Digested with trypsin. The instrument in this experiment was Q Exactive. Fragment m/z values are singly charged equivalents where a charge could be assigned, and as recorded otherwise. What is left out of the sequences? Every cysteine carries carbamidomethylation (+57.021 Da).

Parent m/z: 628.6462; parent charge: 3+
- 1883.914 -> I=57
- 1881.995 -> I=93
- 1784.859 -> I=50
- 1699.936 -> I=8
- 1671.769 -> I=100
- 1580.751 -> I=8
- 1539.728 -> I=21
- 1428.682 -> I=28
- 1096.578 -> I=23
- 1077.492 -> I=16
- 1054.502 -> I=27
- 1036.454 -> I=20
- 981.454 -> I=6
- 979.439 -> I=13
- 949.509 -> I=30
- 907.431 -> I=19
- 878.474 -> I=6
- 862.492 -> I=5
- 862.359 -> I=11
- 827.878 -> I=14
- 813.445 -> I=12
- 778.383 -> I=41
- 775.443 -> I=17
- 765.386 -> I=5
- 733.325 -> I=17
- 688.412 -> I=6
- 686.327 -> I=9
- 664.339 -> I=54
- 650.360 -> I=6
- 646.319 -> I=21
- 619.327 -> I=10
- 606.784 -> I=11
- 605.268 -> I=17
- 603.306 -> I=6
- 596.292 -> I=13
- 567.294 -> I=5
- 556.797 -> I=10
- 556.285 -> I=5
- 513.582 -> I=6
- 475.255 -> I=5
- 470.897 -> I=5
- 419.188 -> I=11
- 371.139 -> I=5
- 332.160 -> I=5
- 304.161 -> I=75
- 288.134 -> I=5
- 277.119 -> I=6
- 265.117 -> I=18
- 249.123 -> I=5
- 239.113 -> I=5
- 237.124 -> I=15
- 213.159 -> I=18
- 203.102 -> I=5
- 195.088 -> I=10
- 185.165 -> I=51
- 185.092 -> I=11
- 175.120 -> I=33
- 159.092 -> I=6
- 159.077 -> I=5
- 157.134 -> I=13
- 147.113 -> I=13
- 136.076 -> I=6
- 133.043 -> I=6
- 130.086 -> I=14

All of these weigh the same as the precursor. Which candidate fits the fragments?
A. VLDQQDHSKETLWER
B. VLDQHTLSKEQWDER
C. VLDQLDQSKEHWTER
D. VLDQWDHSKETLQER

The answer is VLDQHTLSKEQWDER, option B. Matching the b and y ions to the spectrum gives 7 for A, 13 for B, 7 for C and 8 for D.

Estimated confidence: 99%
Labelled peaks:
imm W 159.092
y1 175.120
a2 185.165
b2 213.159
int HT 239.113
y2 304.161
y3 419.188
b10-H2O++ 567.294
y4 605.268
y10++ 646.319
y5 733.325
y13-NH3++ 827.878
y6 862.359
y8 1077.492
y11 1428.682
y12-NH3 1539.728
b13 1580.751
y13 1671.769
y14 1784.859
prec 1883.914